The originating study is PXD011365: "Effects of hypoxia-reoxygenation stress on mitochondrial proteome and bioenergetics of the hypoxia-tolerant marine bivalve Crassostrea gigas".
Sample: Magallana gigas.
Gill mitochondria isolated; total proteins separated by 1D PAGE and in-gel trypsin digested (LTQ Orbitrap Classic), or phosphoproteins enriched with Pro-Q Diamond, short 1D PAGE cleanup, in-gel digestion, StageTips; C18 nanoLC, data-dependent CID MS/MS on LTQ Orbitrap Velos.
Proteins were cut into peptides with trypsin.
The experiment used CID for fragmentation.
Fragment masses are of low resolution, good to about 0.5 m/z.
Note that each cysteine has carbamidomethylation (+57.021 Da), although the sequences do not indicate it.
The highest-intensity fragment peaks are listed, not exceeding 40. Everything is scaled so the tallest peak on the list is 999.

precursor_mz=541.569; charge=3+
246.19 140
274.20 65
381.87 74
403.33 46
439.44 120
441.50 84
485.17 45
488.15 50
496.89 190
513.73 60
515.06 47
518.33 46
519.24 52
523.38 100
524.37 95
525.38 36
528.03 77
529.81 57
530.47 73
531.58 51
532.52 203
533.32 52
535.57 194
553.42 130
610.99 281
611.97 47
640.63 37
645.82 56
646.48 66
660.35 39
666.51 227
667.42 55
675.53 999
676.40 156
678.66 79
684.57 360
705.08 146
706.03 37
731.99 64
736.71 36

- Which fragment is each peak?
  519.24 y4, 381.87 y6++ +DQ, 439.44 y7++ +D, 496.89 y8++ +D, 553.42 y9++ +I, 610.99 y10++ +D, 675.53 y11++ +E, 731.99 y12++ +L, 274.20 b2 +CL, 403.33 b3 +E, 518.33 b4 +D, 660.35 b11++, 666.51 y11-H2O++, 246.19 a2, 535.57 prec-H2O+++

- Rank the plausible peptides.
  CLEDIDDDQSKER (confidence 0.99)

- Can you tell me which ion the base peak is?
  The peak at m/z 675.53 is assigned to y11++, which represents the last 11 residues (EDIDDDQSKER), charge 2+.

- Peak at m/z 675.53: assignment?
  Ion y11++ is the peak at m/z 675.53: the last 11 residues (EDIDDDQSKER), charge 2+.

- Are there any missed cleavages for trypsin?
  1 found, after K11.

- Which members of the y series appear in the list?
  y4, y6, y7, y8, y9, y10, y11 and y12.